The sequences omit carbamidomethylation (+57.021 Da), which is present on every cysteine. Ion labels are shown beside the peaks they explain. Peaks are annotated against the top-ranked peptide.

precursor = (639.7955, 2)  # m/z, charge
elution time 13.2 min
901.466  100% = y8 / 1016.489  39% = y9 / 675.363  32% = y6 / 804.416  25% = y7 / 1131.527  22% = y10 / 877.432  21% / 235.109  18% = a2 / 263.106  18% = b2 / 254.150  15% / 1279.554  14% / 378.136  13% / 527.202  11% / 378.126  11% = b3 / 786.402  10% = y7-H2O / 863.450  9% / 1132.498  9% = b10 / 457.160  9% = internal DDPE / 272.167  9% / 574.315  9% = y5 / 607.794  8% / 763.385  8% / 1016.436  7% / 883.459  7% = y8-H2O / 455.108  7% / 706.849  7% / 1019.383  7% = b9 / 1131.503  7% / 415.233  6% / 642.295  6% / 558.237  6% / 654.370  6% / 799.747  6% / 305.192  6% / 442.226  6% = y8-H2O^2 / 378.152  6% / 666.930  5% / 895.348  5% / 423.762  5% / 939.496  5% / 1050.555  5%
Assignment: FDDPETQADIK
Posterior probability: 0.99
Other contenders: none
Monoisotopic mass: 1277.5776 Da; Mass error: -0.9 ppm; Bonds covered: 8 of 10; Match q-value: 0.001; Stretches of unproven order: Q7-D9

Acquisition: Proteins were digested with trypsin. Spectra were acquired by CID fragmentation; the instrument was autoflex.